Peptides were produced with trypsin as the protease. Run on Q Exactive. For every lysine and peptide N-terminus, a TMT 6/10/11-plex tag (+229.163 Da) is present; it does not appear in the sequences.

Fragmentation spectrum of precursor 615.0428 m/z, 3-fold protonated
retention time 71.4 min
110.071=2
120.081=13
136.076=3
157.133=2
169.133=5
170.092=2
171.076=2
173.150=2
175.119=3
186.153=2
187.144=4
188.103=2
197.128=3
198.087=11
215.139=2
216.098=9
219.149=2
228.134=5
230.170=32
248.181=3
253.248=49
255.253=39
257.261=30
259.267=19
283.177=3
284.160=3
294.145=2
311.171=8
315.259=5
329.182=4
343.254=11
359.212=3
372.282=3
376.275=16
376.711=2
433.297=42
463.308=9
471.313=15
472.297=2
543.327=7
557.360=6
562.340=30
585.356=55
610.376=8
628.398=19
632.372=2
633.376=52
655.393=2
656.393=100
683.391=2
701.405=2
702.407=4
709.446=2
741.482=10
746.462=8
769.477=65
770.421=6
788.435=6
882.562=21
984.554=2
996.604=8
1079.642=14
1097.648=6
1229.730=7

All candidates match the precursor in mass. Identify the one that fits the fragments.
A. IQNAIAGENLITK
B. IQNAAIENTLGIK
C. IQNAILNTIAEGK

Answer: C
Matches (b and y ions) = 6 for A, 5 for B and 13 for C.

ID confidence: 99%
Explained peaks:
- 376.275: y1
- 433.297: y2
- 562.340: y3
- 633.376: y4
- 746.462: y5
- 343.254: b1
- 471.313: b2
- 585.356: b3
- 656.393: b4
- 769.477: b5
- 882.562: b6
- 996.604: b7
- 1097.648: b8
- 1079.642: b8-H2O
- 315.259: a1
- 557.360: a3
- 628.398: a4
- 741.482: a5
- 187.144: int(TI-CO)
- 188.103: int(NT-CO)
- 197.128: int(TI-H2O)
- 198.087: int(NT-H2O)
- 215.139: int(TI)
- 216.098: int(NT)
- 228.134: int(LN)
- 311.171: int(LNT-H2O)
- 329.182: int(LNT)
- 230.170: cleaved tag
Looks chimeric with: ELAASSPVFVFSK (3+, m/z 614.03): y2 463.308, b2 472.297, y3 610.376, b5 701.405, y4 709.446, b6 788.435, b8 984.554